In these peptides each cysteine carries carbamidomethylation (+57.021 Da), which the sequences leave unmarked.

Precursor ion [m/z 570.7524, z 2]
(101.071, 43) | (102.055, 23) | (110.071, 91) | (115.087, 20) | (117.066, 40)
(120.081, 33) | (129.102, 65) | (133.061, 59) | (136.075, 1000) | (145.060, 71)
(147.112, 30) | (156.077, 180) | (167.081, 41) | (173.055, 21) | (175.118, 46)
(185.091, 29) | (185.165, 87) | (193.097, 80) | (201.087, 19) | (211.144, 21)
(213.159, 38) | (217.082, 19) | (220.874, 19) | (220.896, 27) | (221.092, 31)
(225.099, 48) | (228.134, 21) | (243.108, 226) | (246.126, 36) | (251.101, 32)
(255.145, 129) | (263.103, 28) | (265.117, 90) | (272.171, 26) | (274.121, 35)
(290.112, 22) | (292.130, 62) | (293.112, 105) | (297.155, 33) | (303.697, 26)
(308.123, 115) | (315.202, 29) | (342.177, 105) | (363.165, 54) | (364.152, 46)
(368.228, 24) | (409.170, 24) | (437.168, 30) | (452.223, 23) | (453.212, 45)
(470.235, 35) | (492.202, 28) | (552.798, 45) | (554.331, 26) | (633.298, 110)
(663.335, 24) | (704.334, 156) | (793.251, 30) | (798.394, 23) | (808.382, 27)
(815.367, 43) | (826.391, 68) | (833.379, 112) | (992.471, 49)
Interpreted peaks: 136.08 imm. Y, 243.11 y2+, 156.08 y1+, 704.33 y6+, 308.12 b3+, 833.38 y7+, 633.30 y5+, 342.18 y3+, 293.11 int(YE), 110.07 imm. H, 265.12 int(YE-CO), 193.10 int(GY-CO), 145.06 b2+, 292.13 int(YQ), 363.17 int(AYQ), 225.10 y2-H2O+, 364.15 int(YEA), 453.21 y4-NH3+, 101.07 imm. Q, 815.37 y7-H2O+, 117.07 a2+, 470.24 y4+, 221.09 int(GY), 437.17 b4+, 409.17 a4+, 452.22 y4-H2O+, 102.06 imm. E, 290.11 b3-H2O+, 228.13 int(QV), 201.09 int(EA)
Leading candidate: SGYEAYQVSH
Confidence: confident
PTMs: none; Chemical formula: C50H69N13O18; Monoisotopic mass: 1139.4884 Da; Intensity explained: 71%; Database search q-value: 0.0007; Measured neutral mass: 1139.490 Da; Termini: one end was not made by the enzyme

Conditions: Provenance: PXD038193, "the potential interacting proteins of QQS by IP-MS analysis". Organism of origin: Arabidopsis thaliana. Sample conditions: material: anthers; time: flower stage 12-15; genotype: wild type; extract: anti-GFP immunoprecipitation. Protein cleavage by trypsin. Precursors were fragmented using HCD; instrument: LTQ.